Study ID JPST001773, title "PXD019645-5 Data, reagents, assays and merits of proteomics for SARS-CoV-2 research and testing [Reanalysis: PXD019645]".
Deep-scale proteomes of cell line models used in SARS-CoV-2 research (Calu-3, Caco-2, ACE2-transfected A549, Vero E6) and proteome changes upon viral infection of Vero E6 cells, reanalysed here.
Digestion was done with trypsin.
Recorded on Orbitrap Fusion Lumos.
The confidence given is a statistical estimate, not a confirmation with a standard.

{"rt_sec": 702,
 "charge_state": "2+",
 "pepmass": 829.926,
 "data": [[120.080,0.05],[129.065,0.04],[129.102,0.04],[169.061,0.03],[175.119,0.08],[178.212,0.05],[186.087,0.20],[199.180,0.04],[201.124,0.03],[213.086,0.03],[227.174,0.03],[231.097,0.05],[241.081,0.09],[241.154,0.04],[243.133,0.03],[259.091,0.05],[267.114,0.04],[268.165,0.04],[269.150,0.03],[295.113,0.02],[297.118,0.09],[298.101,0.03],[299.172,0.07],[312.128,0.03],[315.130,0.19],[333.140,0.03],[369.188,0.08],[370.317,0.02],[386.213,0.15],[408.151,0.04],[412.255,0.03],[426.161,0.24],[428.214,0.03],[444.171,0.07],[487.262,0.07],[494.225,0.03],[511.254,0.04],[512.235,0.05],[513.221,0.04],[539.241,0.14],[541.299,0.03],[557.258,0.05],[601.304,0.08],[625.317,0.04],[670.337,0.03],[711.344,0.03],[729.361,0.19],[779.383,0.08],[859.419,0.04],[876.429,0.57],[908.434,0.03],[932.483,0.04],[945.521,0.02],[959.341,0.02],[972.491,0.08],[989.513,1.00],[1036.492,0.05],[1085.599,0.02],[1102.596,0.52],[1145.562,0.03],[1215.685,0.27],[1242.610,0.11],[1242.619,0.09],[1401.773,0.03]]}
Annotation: [(175.119, "y1 +R"), (386.213, "y3 +PN"), (487.262, "y4 +T"), (601.304, "y5 +N"), (729.361, "y6 +Q"), (876.429, "y7 +F"), (989.513, "y8 +L"), (1102.596, "y9 +I"), (1215.685, "y10 +L"), (259.091, "b2 +EE"), (444.171, "b4 +GQ"), (557.258, "b5 +L"), (670.337, "b6 +I"), (369.188, "y3-NH3"), (711.344, "y6-H2O"), (972.491, "y8-NH3"), (241.081, "b2-H2O"), (298.101, "b3-H2O"), (426.161, "b4-H2O"), (539.241, "b5-H2O"), (231.097, "a2"), (186.087, "int GQ"), (199.180, "int LI-CO"), (227.174, "int LI"), (297.118, "int EGQ-H2O"), (299.172, "int GQL"), (315.130, "int EGQ"), (412.255, "int GQLI"), (428.214, "int EGQL"), (120.080, "imm F")]
Rank 1: EEGQLILFQNTPNR
Conf.: 99%
Monoisotopic mass: 1657.8424 Da
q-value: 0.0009
Precursor neutral mass: 1657.837 Da
Stretches of unproven order: G3-Q4, P12-N13